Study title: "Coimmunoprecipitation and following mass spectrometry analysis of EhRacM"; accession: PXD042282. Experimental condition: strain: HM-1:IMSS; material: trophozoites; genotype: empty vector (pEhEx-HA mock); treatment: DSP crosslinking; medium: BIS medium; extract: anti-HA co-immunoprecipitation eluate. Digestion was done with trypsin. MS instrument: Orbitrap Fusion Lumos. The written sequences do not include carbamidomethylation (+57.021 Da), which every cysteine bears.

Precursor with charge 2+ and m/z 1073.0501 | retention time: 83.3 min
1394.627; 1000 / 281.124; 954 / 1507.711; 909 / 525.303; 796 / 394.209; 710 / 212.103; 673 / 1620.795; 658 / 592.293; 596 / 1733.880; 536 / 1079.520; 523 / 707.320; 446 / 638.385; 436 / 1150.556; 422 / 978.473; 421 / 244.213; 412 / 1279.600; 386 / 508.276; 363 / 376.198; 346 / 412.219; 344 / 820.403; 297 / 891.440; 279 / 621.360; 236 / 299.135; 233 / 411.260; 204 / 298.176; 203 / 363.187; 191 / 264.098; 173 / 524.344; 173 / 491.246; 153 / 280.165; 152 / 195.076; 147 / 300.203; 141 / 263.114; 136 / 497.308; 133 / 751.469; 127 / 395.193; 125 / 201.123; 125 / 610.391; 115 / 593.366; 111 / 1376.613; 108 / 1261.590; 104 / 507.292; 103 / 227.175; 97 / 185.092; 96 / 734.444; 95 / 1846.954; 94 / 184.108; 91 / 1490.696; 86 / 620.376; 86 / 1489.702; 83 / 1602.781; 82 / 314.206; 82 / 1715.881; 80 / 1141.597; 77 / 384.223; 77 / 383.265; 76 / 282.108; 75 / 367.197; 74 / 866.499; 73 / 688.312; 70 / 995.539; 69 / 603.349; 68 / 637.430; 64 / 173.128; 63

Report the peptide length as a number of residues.
20 residues in total.

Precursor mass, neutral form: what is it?
It comes to 2144.086 Da, via (m/z − 1.00728) × 2.

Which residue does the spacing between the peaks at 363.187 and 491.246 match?
The match is glutamine (Q): gap 128.059, residue mass 128.059.

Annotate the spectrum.
1394.627 [y(13)], 281.124 [b(3)-18], 1507.711 [y(14)], 525.303 [b(5)], 394.209 [b(4)-18], 212.103 [b(2)], 1620.795 [y(15)], 592.293 [y(5)], 1733.880 [y(16)], 1079.520 [y(10)], 707.320 [y(6)], 638.385 [b(6)], 1150.556 [y(11)], 978.473 [y(9)], 1279.600 [y(12)], 508.276 [b(5)-17], 412.219 [b(4)], 820.403 [y(7)], 891.440 [y(8)], 621.360 [b(6)-17], 299.135 [b(3)], 411.260 [internal PSIL], 298.176 [internal PSI], 363.187 [y(3)], 524.344 [internal PSILL], 491.246 [y(4)], 280.165 [internal PSI-18], 195.076 [b(2)-17], 497.308 [a(5)], 751.469 [b(7)], 395.193 [b(4)-17], 201.123 [internal SI], 610.391 [a(6)], 1376.613 [y(13)-18], 1261.590 [y(12)-18], 507.292 [b(5)-18], 227.175 [internal IL], 185.092 [internal PS], 734.444 [b(7)-17], 1846.954 [y(17)], 184.108 [a(2)], 1490.696 [y(14)-17], 620.376 [b(6)-18], 1489.702 [y(14)-18], 1602.781 [y(15)-18], 314.206 [internal SIL], 1715.881 [y(16)-18], 384.223 [a(4)], 282.108 [b(3)-17], 866.499 [b(8)], 995.539 [b(9)], 637.430 [internal PSILLL], 173.128 [internal SI-28]

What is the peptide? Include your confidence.
NPSILLLDEATSALDTQSEK, probability 99%